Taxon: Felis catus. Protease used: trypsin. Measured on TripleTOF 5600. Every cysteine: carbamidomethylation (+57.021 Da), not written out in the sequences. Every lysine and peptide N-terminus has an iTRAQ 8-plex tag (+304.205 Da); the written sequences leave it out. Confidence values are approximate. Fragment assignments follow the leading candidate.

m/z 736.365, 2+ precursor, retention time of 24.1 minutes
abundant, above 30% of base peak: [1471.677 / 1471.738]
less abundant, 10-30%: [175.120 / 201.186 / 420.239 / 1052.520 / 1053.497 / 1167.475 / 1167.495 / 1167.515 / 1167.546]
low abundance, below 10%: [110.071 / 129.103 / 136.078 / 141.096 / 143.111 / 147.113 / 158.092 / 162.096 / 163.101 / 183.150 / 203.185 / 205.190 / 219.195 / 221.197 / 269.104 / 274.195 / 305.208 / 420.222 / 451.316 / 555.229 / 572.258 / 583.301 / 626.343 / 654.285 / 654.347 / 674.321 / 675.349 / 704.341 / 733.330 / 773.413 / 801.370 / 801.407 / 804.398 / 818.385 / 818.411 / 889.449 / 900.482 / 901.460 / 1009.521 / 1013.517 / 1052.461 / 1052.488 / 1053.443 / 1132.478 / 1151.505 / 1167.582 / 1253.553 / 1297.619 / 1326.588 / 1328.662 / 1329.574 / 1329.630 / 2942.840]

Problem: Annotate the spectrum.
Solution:
175.120: y1 +R
572.258: y4 +HME
818.385: y6 +FV
889.449: y7 +A
1052.488: y8 +Y
420.239: b1 +D
583.301: b2 +Y
654.347: b3 +A
801.407: b4 +F
900.482: b5 +V
1297.619: b8 +HME
158.092: y1-NH3
555.229: y4-NH3
801.370: y6-NH3
626.343: a3
773.413: a4
1471.738: parent
110.071: H immonium
136.078: Y immonium

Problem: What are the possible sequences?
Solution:
  DYAFVHMER 99%

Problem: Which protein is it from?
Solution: RNA binding motif protein 4B (RBM4B, A0ABI8ASJ1), residues 118 to 126; it is shared, with other genes numbering 1.

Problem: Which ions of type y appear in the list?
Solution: y1, y4, y6, y7 and y8.

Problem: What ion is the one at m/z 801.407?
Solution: The ion b4 gives the peak at m/z 801.407; it corresponds to the first 4 residues (DYAF), charge 1+.